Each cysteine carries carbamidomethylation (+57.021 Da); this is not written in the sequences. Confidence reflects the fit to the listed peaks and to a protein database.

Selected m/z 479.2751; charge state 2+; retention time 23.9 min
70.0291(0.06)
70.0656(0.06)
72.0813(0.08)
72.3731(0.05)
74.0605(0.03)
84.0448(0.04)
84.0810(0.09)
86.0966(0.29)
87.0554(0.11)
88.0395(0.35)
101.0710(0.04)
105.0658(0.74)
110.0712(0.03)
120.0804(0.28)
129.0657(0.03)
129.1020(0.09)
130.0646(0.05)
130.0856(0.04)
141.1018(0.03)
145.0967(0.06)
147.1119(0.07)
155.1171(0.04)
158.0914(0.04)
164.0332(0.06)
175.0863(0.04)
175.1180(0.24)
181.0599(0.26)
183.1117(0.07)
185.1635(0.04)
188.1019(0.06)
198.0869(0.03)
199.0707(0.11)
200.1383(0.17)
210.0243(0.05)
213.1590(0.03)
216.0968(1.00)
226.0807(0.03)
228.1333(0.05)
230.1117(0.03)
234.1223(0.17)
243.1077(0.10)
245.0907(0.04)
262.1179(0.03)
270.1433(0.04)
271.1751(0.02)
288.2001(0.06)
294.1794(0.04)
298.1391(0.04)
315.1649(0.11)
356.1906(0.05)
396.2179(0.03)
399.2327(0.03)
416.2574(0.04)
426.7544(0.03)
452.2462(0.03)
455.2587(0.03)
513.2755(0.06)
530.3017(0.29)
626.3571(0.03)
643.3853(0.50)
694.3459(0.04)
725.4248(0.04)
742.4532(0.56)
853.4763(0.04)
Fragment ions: immonium V 72.08 | immonium Q-NH3 84.04 | immonium L/I 86.10 | immonium N 87.06 | immonium Q 101.07 | y(1)-NH3 158.09 | y(1) 175.12 | VL-CO internal 185.16 | a(2) 188.10 | b(2)-H2O 198.09 | b(2)-NH3 199.07 | QV-CO internal 200.14 | VL internal 213.16 | b(2) 216.10 | QV internal 228.13 | NQ internal 243.11 | y(2)-NH3 271.18 | y(2) 288.20 | b(3)-NH3 298.14 | b(3) 315.16 | LNQ internal 356.19 | y(3)-NH3 399.23 | y(3) 416.26 | QVLN internal 455.26 | y(4)-NH3 513.28 | y(4) 530.30 | y(5)-NH3 626.36 | y(5) 643.39 | y(6)-NH3 725.42 | y(6) 742.45 | y(7)-NH3 853.48
Hits:
1. SQVLNQIR (0.99)
Modifications: none
Molecular formula: C40H72N14O13
Precursor error: -4.9 ppm
Intensity explained: 58%
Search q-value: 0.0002
From protein: UTP--glucose-1-phosphate uridylyltransferase (galU, A0A0K2GG59)
Taxon: Nitrospira moscoviensis
Precursor neutral mass: 956.536 Da
Residues whose order the peaks leave open: S1-Q2

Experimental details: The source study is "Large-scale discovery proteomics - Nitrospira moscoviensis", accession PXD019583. The sample was sourced from Nitrospira moscoviensis. The sample: run type: fraction series; strain: M-1; genome: NZ_CP011801.1; material: cells; medium: NOB mineral salts medium with nitrite; setting: membrane bioreactor, steady state; extract: soluble protein fraction, high pH reversed-phase fractionated; fraction: high pH fraction 3. Proteins were digested with trypsin. Instrument for these spectra: Q Exactive.